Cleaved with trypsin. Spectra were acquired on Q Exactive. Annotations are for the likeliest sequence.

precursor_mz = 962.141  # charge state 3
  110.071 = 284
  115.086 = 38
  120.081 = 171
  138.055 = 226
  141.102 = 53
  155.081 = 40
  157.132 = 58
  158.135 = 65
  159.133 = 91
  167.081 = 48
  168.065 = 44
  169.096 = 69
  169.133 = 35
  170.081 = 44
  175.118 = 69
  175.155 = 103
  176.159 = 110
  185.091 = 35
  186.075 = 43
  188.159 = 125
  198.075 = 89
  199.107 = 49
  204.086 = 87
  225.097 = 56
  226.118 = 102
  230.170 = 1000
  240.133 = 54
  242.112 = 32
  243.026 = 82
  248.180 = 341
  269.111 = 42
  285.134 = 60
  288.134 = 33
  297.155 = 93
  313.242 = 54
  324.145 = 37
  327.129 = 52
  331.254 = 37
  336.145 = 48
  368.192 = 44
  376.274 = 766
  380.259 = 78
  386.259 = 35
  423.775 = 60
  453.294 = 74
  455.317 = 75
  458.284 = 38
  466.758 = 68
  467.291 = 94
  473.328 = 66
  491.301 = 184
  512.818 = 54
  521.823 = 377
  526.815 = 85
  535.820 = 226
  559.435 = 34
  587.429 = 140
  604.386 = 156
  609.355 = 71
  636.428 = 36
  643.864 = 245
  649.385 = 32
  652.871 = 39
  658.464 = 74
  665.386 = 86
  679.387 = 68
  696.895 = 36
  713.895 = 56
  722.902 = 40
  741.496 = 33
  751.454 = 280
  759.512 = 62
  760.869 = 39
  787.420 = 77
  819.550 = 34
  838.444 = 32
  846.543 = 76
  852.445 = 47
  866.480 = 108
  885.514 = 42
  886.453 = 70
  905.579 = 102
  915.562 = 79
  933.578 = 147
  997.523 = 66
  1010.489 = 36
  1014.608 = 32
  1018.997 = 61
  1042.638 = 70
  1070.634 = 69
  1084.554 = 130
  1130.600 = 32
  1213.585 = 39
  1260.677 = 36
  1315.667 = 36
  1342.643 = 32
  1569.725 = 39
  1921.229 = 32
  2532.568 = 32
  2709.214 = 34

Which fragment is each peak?
376.27 = y1 | 491.30 = y2 | 604.39 = y3 | 751.45 = y4 | 866.48 = y5 | 997.52 = y6 | 1084.55 = y7 | 1213.59 = y8 | 1342.64 = y9 | 587.43 = b1 | 658.46 = b2 | 759.51 = b3 | 380.26 = b3(2+) | 846.54 = b4 | 423.78 = b4(2+) | 933.58 = b5 | 467.29 = b5(2+) | 1070.63 = b6 | 535.82 = b6(2+) | 609.36 = b7(2+) | 1569.73 = y12-H3PO4 | 741.50 = b3-H2O | 915.56 = b5-H2O | 458.28 = b5-H2O(2+) | 526.82 = b6-H2O(2+) | 643.86 = b8-H3PO4(2+) | 679.39 = b9-H3PO4(2+) | 722.90 = b10-H3PO4(2+) | 787.42 = b11-H3PO4(2+) | 559.44 = a1 | 905.58 = a5 | 1042.64 = a6 | 225.10 = SH internal | 285.13 = HF internal | 110.07 = imm(H) | 120.08 = imm(F) | 230.17 = cleaved tag

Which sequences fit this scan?
  [TMT6plex]-K[TMT6plex]ATSSHFS[Phospho]ASEESMDFLDK[TMT6plex], good, 95%

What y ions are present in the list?
y1, y2, y3, y4, y5, y6, y7, y8 and y9.

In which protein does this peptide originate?
MYND-type zinc finger-containing chromatin reader ZMYND8 (ZMYND8, Q9ULU4), residues 453 to 471.

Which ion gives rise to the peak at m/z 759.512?
What appears at m/z 759.512 is b3, namely the first 3 residues (KAT), charge 1+.